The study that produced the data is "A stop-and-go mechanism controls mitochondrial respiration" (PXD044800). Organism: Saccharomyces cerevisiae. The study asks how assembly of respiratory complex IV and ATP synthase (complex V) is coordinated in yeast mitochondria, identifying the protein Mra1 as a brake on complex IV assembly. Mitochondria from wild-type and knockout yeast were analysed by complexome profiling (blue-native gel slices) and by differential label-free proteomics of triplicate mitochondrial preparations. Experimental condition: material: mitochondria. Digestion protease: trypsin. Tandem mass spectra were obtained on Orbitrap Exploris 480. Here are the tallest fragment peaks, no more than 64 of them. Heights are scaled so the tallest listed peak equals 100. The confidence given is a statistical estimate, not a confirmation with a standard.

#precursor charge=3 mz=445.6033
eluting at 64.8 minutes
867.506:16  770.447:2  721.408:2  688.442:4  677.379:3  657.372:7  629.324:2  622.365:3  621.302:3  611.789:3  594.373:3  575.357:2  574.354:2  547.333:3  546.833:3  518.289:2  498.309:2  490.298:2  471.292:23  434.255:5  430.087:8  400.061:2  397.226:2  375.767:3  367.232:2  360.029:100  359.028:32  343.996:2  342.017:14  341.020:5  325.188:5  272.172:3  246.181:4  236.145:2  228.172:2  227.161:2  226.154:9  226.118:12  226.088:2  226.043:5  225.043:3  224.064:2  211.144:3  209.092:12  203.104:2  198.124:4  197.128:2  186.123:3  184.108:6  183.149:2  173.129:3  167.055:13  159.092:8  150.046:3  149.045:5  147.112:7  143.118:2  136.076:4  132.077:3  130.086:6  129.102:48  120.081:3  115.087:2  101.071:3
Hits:
#1 NKPKPLWPQVK 99%
Elemental formula: C64H103N17O14
Precursor mass error: +0.8 ppm
Share of listed intensity explained: 35%
Protein match: Mitochondrial import inner membrane translocase subunit TIM21 (TIM21, P53220)
Taxon: Saccharomyces cerevisiae
Fragment assignments: immonium Q (101.071); y_1-H2O (129.102); y_1-NH3 (130.086); y_1 (147.112); immonium W (159.092); b_2-NH3 (226.118); y_2-H2O (228.172); y_2 (246.181); internal PQV (325.188); internal PLW (397.226); y_7 2+ (434.255); y_4 (471.292); y_8 2+ (498.309); y_9 2+ (546.833); b_5-H2O (547.333); y_5 (657.372); internal PLWPQV (721.408); y_6 (770.447); y_7 (867.506)